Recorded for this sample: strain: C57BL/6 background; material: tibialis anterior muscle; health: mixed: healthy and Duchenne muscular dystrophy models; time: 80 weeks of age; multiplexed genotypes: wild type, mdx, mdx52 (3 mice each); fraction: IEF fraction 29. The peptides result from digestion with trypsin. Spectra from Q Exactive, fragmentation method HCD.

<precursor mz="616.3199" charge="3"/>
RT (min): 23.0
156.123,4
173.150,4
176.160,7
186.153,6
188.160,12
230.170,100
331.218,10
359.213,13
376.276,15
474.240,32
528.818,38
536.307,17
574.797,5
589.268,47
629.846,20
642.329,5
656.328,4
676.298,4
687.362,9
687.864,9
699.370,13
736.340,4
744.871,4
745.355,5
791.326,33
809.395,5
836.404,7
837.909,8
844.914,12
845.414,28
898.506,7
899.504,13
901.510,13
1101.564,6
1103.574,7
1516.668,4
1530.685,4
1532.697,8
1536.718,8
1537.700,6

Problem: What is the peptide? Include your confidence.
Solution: [TMT6plex]-EDDSDK[TMT6plex]YC[Carbamidomethyl]K[TMT6plex] (0.99)

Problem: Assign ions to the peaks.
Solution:
  230.17 intact tag
  331.22 a1
  359.21 b1
  376.28 y1
  474.24 b2
  528.82 y4^2
  536.31 y2
  574.80 b6^2
  589.27 b3
  629.85 y6^2
  656.33 b7^2
  676.30 b4
  687.36 y7^2
  687.86 y7^2+i
  699.37 y3
  736.34 b8^2
  744.87 y8^2
  791.33 b5

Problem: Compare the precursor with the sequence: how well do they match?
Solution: Using the theoretical m/z of 616.3202, one obtains an error of -0.5 ppm.

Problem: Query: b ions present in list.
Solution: b1, b2, b3, b4, b5, b6, b7 and b8.

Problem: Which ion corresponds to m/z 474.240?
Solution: The peak at m/z 474.240 is b2: the first 2 residues (ED), charge 1+.

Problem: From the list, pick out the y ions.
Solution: y1, y2, y3, y4, y6, y7 and y8.